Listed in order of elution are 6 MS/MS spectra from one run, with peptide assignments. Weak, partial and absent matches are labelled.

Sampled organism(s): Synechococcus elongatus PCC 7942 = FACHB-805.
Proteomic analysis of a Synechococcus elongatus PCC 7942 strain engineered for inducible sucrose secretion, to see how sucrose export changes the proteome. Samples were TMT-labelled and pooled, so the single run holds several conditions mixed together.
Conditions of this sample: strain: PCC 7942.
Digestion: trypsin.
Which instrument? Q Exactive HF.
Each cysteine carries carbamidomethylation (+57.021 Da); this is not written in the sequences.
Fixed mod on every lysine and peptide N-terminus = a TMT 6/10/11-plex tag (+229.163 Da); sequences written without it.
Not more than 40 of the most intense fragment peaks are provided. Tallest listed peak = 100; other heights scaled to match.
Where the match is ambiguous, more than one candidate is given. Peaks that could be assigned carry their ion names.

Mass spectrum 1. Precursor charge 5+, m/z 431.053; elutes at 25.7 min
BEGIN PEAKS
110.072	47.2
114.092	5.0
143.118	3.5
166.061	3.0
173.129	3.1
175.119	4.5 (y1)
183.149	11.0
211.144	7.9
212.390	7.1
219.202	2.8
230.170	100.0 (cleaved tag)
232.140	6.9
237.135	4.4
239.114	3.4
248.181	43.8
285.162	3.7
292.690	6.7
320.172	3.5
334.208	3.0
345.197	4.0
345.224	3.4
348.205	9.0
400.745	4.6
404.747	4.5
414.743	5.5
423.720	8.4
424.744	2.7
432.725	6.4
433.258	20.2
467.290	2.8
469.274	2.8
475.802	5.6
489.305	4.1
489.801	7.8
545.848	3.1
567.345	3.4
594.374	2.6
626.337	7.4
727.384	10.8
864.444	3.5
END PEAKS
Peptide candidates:
1. QQLREQVEAIAPAVGRR isolated at M+1, probability 25%
2. NQPKAQASLWSLGHR, probability 15%

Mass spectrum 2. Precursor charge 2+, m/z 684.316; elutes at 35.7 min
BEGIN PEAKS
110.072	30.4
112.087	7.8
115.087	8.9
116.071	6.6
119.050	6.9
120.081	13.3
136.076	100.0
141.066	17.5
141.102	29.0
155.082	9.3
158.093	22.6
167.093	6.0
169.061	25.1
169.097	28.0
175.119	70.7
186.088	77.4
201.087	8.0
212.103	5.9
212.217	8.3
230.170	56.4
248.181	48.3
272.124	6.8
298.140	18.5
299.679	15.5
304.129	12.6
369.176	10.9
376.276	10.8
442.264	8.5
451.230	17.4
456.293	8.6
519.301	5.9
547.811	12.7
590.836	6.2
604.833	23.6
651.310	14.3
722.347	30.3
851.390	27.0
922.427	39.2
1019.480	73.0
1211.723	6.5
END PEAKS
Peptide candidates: unidentified

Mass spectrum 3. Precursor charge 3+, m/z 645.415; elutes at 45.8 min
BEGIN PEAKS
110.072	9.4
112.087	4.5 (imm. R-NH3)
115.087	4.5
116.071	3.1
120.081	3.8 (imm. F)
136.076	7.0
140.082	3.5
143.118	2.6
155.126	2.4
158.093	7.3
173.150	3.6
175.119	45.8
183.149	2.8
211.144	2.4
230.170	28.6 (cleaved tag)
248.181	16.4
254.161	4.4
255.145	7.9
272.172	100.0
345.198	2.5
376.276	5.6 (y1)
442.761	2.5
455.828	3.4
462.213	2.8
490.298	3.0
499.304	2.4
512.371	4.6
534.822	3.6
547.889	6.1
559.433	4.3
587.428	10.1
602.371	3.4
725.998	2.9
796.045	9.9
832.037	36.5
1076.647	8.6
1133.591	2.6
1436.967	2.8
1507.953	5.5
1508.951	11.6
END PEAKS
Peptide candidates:
1. ALEELIKFRK, probability 25%

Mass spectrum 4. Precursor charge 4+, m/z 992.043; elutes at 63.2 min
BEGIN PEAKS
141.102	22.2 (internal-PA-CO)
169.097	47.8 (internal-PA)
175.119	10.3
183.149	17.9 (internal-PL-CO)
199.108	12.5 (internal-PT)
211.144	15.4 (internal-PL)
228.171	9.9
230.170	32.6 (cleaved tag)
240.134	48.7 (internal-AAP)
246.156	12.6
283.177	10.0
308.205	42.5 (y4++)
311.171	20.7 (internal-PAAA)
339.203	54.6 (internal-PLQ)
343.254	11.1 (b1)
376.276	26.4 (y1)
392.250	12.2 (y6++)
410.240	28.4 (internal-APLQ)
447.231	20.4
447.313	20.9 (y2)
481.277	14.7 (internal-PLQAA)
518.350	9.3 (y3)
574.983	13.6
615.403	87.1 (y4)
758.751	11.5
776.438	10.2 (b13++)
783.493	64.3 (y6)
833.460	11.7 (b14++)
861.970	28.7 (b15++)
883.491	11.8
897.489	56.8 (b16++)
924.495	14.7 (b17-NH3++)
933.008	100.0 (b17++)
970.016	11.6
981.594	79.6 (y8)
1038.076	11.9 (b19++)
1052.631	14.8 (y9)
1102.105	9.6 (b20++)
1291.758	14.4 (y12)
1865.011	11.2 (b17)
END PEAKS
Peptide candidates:
1. IVSIRPAEEAAANNGAAPLQAAAEEPAAAPTPAPAAK, probability 90%

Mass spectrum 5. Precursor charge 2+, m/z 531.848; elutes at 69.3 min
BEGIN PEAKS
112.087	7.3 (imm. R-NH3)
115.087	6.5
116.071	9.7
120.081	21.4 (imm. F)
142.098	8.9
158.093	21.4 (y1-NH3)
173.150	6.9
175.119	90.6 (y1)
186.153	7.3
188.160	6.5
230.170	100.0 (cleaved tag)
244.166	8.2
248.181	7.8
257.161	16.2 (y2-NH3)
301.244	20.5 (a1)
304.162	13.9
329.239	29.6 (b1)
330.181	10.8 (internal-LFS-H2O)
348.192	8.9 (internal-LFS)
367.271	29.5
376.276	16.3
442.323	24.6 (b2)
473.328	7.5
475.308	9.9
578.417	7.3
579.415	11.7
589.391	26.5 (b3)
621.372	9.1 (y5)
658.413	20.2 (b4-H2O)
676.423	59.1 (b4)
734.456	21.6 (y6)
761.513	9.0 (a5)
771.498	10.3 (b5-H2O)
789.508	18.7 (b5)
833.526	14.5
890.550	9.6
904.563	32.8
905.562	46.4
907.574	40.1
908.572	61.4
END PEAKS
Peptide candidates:
1. VLFSLVR, probability 90%

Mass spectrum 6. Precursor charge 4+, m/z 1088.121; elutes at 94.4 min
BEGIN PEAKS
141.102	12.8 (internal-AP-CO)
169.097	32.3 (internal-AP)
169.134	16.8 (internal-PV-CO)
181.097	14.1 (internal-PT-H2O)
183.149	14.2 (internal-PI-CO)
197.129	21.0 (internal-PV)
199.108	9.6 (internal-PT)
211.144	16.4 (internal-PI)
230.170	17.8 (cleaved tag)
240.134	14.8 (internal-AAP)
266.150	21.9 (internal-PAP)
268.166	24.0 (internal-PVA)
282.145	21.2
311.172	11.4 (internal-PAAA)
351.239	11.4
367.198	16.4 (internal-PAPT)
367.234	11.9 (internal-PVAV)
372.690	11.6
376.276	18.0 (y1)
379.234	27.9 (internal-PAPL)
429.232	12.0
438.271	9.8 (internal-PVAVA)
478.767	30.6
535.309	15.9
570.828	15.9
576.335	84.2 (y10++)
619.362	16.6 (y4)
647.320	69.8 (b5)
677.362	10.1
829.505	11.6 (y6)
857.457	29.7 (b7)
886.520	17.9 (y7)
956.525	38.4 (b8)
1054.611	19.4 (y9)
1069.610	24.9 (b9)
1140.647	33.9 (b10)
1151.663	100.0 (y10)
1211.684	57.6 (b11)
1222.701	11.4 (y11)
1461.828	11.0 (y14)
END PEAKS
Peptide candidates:
1. GSTGDPIVIAAPTTPVAVAPVPAPLPAPTPAAAPPAGPLGGEK, probability 90%